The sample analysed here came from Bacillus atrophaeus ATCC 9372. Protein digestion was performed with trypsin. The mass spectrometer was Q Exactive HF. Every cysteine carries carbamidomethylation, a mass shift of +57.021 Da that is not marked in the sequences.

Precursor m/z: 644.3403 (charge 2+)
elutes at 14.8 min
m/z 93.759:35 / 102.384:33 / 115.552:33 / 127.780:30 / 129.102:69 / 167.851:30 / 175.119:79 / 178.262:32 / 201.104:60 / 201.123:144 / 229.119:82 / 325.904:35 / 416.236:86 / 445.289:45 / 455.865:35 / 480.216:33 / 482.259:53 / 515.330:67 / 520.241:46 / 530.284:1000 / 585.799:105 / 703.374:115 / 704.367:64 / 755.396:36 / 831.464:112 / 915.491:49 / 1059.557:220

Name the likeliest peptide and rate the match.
{"VEPMKEEAAKR": "99%"}

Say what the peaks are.
* 175.119 = y1+
* 445.289 = y4+
* 703.374 = y6+
* 831.464 = y7+
* 416.236 = y7++
* 1059.557 = y9+
* 530.284 = y9++
* 229.119 = b2+
* 585.799 = y10-H2O++
* 201.123 = a2+

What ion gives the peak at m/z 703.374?
It is y6+ at m/z 703.374: the last 6 residues (EEAAKR), charge 1+.

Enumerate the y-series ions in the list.
y1, y4, y6, y7 and y9.

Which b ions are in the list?
b2.

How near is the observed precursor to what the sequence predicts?
Calculated m/z 644.3399 implies an error of +0.6 ppm.